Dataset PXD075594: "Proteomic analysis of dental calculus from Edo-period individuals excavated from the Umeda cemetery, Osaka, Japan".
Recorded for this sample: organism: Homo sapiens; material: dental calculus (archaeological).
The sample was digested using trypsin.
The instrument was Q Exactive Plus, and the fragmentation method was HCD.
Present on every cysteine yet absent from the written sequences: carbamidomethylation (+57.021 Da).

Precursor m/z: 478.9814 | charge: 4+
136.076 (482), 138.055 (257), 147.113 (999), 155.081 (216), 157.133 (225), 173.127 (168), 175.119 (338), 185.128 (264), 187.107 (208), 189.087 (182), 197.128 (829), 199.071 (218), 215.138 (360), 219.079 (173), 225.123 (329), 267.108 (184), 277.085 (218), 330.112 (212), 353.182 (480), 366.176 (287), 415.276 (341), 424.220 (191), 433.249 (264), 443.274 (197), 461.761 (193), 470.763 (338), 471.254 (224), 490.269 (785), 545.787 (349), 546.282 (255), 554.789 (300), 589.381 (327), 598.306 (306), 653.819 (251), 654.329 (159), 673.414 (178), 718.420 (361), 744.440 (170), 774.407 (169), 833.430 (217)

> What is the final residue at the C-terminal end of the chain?
The residue is lysine (K).

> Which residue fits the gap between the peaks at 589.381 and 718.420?
They sit 129.039 apart, and that matches glutamate (E) (residue mass 129.043).

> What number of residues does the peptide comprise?
Its length is 17 residues.

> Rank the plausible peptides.
ELQAM[Oxidation]ESEGGFEGRTKK 99%

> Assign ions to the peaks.
147.113 y1
197.128 y5^3+
215.138 a2
219.079 internal AM[Oxidation]
225.123 b2-18
277.085 internal M[Oxidation]E
353.182 b3-18
424.220 b4-18
433.249 y7^2+
443.274 internal GRTK
461.761 y8^2+
490.269 y9^2+
545.787 y10-18^2+
546.282 y10-17^2+
554.789 y10^2+
589.381 y5
598.306 y11^2+
653.819 y12-18^2+
718.420 y6